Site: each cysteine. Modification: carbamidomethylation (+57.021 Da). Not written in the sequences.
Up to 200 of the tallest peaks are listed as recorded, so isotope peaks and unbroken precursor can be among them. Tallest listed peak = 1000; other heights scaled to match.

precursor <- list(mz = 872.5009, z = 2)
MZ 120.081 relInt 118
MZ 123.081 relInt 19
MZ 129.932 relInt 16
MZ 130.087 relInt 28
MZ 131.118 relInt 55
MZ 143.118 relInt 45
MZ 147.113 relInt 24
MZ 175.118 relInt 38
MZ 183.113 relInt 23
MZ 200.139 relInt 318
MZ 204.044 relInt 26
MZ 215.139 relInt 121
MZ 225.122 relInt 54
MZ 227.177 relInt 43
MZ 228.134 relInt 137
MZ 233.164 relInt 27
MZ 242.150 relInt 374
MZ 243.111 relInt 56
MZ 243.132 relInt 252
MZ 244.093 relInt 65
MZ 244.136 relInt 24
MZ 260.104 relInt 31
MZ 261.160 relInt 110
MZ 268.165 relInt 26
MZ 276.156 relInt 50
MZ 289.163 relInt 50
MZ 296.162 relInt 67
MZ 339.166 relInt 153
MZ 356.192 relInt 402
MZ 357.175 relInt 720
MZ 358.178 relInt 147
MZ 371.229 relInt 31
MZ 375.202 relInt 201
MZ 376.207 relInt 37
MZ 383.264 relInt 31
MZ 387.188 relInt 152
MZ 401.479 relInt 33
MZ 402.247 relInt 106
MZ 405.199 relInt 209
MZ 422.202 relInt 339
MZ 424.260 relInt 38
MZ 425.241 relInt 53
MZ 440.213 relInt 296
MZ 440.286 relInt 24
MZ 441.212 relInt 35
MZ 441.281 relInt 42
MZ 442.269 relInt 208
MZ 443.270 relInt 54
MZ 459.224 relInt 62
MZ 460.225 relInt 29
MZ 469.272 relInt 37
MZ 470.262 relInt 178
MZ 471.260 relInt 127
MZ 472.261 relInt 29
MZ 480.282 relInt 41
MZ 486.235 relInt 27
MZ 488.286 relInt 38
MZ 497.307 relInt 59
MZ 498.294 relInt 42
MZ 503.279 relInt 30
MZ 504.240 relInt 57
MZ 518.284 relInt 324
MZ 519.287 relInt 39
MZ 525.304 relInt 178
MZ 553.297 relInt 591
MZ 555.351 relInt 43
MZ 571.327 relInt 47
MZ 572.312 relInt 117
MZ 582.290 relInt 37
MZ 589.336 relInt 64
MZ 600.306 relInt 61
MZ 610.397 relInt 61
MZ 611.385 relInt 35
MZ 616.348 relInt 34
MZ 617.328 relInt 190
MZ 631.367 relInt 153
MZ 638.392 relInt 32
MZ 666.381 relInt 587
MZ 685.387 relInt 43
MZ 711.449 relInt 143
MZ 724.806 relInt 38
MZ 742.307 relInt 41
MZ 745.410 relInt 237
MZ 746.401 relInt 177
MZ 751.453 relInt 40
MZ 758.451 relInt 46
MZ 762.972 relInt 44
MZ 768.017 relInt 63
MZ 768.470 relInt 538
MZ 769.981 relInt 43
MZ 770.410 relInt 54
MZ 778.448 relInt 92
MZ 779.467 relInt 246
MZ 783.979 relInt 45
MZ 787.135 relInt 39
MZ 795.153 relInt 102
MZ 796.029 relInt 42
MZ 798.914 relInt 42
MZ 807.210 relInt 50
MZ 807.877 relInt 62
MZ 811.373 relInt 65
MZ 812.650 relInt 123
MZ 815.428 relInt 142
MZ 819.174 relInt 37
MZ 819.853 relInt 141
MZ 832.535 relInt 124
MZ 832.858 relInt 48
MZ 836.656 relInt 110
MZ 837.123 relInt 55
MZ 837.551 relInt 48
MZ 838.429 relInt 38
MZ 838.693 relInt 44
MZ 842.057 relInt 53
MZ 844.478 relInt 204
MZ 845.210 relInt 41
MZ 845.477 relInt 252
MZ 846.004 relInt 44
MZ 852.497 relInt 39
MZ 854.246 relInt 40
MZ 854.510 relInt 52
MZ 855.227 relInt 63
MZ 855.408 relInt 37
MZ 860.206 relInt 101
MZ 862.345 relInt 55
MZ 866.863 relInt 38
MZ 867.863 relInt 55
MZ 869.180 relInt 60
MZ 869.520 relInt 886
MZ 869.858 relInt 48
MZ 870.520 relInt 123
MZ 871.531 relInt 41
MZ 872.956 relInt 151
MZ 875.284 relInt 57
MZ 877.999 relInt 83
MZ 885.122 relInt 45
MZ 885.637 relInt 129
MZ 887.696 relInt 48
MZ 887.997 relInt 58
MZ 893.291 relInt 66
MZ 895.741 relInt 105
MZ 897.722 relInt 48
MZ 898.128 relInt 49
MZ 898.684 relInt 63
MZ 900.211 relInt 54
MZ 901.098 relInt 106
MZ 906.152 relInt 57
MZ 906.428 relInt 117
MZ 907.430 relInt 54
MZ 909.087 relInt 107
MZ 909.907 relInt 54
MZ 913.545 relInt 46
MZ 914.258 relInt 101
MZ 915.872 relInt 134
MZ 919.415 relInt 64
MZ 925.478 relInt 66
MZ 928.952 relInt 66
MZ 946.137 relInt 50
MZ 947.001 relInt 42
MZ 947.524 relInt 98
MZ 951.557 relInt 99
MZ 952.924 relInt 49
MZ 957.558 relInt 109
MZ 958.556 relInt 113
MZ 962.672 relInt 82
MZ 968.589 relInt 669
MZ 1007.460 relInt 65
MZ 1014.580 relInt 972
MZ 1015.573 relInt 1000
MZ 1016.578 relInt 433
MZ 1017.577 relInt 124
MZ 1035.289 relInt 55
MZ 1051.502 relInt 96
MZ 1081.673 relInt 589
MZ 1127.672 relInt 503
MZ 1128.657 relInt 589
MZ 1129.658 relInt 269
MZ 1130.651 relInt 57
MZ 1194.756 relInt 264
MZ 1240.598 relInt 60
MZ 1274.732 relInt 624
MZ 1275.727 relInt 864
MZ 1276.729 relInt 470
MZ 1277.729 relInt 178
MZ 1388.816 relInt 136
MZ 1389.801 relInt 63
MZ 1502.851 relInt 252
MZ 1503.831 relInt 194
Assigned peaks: 147.11 y1 +K, 276.16 y2 +E, 405.20 y3 +E, 518.28 y4 +I, 631.37 y5 +I, 745.41 y6 +N, 844.48 y7 +V, 957.56 y8 +L, 1014.58 y9 +G, 1127.67 y10 +L, 1274.73 y11 +F, 1502.85 y13 +N[+0.9840]I, 242.15 b2 +LQ, 357.18 b3 +N[+0.9840], 470.26 b4 +I, 617.33 b5 +F, 130.09 y1-NH3, 387.19 y3-H2O, 225.12 b2-NH3, 339.17 b3-H2O, 600.31 b5-NH3, 770.41 b7-NH3, 442.27 a4, 589.34 a5, 383.26 int. LGLV, 440.29 int. LVNI, 120.08 imm F, 358.18 b3 isotope, 443.27 a4 isotope, 519.29 y4 isotope, 958.56 y8 isotope, 1275.73 y11 isotope, 1276.73 y11 2nd isotope, 1277.73 y11 3rd isotope
Putative peptide: LQN[+0.9840]IFLGLVNIIEEK
Match confidence: 99%
Molecular formula: C81H134N18O24
Monoisotopic mass: 1742.9818 Da
Intensity explained: 31%
Bonds covered: 13 of 14
Protein: U2 snRNP-associated SURP motif-containing protein (U2SURP, O15042)
Residues: 671-685
Organism: Homo sapiens
Observed mass: 1742.987 Da
Order not fixed by the main ion series: L1-Q2

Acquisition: The sample was prepared from Homo sapiens. The sample: run type: fraction series; strain: HEK293; material: cells; fraction: 10. Peptides were produced with trypsin as the protease. Fragmentation was carried out by HCD.